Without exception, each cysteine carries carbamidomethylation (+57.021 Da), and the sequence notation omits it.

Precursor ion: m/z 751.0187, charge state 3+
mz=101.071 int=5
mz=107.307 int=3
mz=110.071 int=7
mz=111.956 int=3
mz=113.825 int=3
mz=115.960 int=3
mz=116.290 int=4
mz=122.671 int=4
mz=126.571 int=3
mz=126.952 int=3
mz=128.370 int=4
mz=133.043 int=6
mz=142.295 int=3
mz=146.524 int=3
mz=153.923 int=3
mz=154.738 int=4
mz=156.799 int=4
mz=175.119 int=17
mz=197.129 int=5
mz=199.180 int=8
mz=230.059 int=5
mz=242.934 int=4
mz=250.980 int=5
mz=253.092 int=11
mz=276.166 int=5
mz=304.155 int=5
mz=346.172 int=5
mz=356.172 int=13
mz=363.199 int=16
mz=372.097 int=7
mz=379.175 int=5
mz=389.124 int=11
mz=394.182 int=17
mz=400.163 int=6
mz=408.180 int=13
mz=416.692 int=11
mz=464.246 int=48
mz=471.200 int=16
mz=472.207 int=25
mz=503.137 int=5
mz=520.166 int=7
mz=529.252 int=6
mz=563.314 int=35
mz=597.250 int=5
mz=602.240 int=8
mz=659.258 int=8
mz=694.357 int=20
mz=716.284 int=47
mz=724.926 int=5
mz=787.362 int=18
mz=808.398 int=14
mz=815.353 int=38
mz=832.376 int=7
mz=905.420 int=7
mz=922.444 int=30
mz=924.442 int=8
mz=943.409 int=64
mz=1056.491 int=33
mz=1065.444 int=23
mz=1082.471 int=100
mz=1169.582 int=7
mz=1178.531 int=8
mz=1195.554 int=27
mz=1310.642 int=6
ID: AFHDMGGVQLICNNMVTSTR (confidence 99%)
Modified residues: only the fixed ones | Molecular formula: C93H151N29O30S3 | Calculated mass: 2250.0344 Da | Bonds covered: 17 of 19 | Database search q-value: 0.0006 | Source protein: Dual E2 ubiquitin-conjugating enzyme/E3 ubiquitin-protein ligase BIRC6 (BIRC6, Q9NR09) | Taxon: Homo sapiens | Neutral mass: 2250.034 Da
Assignments: 101.071 -> immonium Q, 110.071 -> immonium H, 133.043 -> immonium C(cam), 175.119 -> y1, 253.092 -> internal HD, 276.166 -> y2, 346.172 -> y3-NH3, 356.172 -> b3, 363.199 -> y3, 389.124 -> internal CNN, 400.163 -> internal FHD, 408.180 -> b8²⁺, 464.246 -> y4, 471.200 -> b4, 472.207 -> b9²⁺, 520.166 -> internal CNNM, 563.314 -> y5, 602.240 -> b5, 659.258 -> b6, 694.357 -> y6, 716.284 -> b7, 808.398 -> y7, 815.353 -> b8, 905.420 -> y8-NH3, 922.444 -> y8, 943.409 -> b9, 1056.491 -> b10, 1065.444 -> y9-NH3, 1082.471 -> y9, 1169.582 -> b11, 1178.531 -> y10-NH3, 1195.554 -> y10

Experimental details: Sample organism: Homo sapiens. The proteins had been digested by trypsin. Recorded on Orbitrap Fusion Lumos.